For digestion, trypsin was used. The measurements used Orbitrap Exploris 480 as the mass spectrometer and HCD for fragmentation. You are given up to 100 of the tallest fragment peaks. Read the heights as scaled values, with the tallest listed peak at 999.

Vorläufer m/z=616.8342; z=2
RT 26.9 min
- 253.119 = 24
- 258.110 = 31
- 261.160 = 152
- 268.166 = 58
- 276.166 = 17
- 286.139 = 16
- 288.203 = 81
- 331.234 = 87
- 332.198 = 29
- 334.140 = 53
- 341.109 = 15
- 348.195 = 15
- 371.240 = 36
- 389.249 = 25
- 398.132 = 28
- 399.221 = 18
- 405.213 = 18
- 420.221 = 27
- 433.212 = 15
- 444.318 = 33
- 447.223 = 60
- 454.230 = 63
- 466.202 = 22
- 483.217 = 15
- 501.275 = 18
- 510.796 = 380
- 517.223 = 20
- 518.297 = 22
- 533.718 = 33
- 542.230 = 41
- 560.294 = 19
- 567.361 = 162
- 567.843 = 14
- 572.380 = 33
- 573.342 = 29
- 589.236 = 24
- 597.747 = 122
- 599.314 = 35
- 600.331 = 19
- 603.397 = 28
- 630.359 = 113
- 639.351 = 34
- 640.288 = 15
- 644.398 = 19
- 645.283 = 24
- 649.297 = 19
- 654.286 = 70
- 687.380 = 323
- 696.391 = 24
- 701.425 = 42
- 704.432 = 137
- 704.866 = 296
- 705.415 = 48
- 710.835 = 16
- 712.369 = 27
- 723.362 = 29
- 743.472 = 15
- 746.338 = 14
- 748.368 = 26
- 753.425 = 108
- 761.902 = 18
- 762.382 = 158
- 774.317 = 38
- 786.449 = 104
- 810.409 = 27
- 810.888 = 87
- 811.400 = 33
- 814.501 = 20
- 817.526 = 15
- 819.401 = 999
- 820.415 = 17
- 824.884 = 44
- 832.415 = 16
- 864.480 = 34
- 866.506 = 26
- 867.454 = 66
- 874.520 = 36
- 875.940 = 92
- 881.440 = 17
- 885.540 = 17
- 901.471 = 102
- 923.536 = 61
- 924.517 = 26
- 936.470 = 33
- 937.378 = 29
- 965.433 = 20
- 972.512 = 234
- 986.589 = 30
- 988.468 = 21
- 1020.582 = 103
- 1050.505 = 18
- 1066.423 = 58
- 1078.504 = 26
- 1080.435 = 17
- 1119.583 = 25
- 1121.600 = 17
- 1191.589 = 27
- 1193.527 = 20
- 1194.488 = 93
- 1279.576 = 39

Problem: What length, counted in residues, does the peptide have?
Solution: Length: 12 residues.

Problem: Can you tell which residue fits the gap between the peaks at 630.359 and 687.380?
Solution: The interval measures 57.021 and matches glycine (G), residue mass 57.021.

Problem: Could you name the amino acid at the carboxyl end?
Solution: Arginine, i.e. R.

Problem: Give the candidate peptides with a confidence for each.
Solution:
  LFADVGPLSSAR (prob. 0.99)

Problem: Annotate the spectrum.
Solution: 261.160 b2; 332.198 b3; 420.221 y4; 447.223 b4; 560.294 y11 2+; 630.359 y6; 687.380 y7; 786.449 y8; 901.471 y9; 972.512 y10; 1119.583 y11

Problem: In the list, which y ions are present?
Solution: y4, y6, y7, y8, y9, y10 and y11.

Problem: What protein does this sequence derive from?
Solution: Prepilin-type N-terminal cleavage/methylation domain protein (MXAN_1368, Q1DCJ8), residues 74 to 85.

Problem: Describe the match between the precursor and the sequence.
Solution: A theoretical m/z of 616.8353 puts the error at -1.8 ppm.